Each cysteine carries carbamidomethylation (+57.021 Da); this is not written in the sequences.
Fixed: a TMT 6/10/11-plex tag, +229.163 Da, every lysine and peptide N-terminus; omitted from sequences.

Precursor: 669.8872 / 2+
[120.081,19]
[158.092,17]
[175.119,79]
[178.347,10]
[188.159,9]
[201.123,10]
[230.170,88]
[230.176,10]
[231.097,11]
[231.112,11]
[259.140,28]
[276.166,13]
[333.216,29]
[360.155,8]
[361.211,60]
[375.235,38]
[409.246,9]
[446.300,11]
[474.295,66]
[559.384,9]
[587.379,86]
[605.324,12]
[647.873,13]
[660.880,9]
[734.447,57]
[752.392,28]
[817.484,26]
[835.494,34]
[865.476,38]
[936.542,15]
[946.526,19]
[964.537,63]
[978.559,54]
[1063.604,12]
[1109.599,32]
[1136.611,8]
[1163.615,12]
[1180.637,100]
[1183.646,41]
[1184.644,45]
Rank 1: MLLFTEVTR (confident)
Calculated mass: 1337.7580 Da; Share of listed intensity explained: 75%; Backbone bonds with an ion: 8 of 8; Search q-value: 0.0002; Taxon: Mus musculus; Neutral mass: 1337.760 Da; Order not fixed by the main ion series: none
Marked peaks:
[120.081,19] F immonium
[158.092,17] y1-NH3
[175.119,79] y1
[178.347,10] n/a
[188.159,9] n/a
[201.123,10] VT internal
[230.170,88] cleaved tag
[230.176,10] n/a
[231.097,11] TE internal
[231.112,11] n/a
[259.140,28] y2-NH3
[276.166,13] y2
[333.216,29] a1
[360.155,8] n/a
[361.211,60] b1
[375.235,38] y3
[409.246,9] n/a
[446.300,11] a2
[474.295,66] b2
[559.384,9] a3
[587.379,86] b3
[605.324,12] y5
[647.873,13] n/a
[660.880,9] p-H2O^2+
[734.447,57] b4
[752.392,28] y6
[817.484,26] b5-H2O
[835.494,34] b5
[865.476,38] y7
[936.542,15] a6
[946.526,19] b6-H2O
[964.537,63] b6
[978.559,54] y8
[1063.604,12] b7
[1109.599,32] n/a
[1136.611,8] n/a
[1163.615,12] n/a
[1180.637,100] n/a
[1183.646,41] n/a
[1184.644,45] n/a

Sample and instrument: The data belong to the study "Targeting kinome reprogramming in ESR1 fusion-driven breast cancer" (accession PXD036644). The study covers Homo sapiens and Mus musculus. Sample details: material: patient-derived xenograft tumor; clinical group: ER-positive breast cancer; fraction: 04. The proteins were cleaved with trypsin. These are HCD spectra acquired on LTQ Orbitrap.